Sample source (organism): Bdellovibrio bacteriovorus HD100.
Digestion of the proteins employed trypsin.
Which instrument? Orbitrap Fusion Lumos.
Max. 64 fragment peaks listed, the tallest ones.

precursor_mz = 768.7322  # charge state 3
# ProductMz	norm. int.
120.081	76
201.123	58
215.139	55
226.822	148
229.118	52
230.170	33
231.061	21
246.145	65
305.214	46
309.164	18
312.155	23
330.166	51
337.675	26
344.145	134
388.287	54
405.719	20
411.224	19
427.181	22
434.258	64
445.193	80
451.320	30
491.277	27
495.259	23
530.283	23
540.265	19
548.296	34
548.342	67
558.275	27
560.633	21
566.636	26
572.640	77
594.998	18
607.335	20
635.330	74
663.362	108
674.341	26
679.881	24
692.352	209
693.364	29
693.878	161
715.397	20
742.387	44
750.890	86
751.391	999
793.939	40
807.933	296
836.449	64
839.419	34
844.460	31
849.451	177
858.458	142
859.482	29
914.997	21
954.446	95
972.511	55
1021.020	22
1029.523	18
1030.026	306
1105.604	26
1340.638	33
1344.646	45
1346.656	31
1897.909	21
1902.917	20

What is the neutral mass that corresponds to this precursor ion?
Using (m/z − 1.00728) × 3, the mass is 2303.175 Da.

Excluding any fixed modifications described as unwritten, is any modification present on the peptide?
Yes, this peptide carries a TMTpro tag on the N-terminus and a TMTpro tag on K8.

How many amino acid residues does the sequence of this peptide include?
16 residues.

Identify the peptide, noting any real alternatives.
  (tmtpro)-EGGSGFDK(tmtpro)DITLDDLN (very strong, 99%)

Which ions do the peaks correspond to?
246.15 [y2]; 434.26 [b1]; 491.28 [b2]; 548.30 [b3]; 635.33 [b4]; 692.35 [b5]; 839.42 [b6]; 954.45 [b7]; 693.88 [b8(2+)]; 751.39 [b9(2+)]; 807.93 [b10(2+)]; 858.46 [b11(2+)]; 915.00 [b12(2+)]; 972.51 [b13(2+)]; 1030.03 [b14(2+)]; 229.12 [y2-NH3]; 344.15 [y3-NH3]; 530.28 [b3-H2O]; 674.34 [b5-H2O]; 742.39 [b9-H2O(2+)]; 849.45 [b11-H2O(2+)]; 1021.02 [b14-H2O(2+)]; 607.34 [a4]; 215.14 [internal-IT]; 231.06 [internal-DD]; 312.16 [internal-DIT-H2O]; 330.17 [internal-DIT]; 445.19 [internal-TLDD]; 663.36 [internal-DK(tmtpro)D]; 120.08 [imm. F]; 305.21 [cleaved tag]

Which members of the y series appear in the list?
y2.

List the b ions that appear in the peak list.
b1, b2, b3, b4, b5, b6, b7, b8, b9, b10, b11, b12, b13 and b14.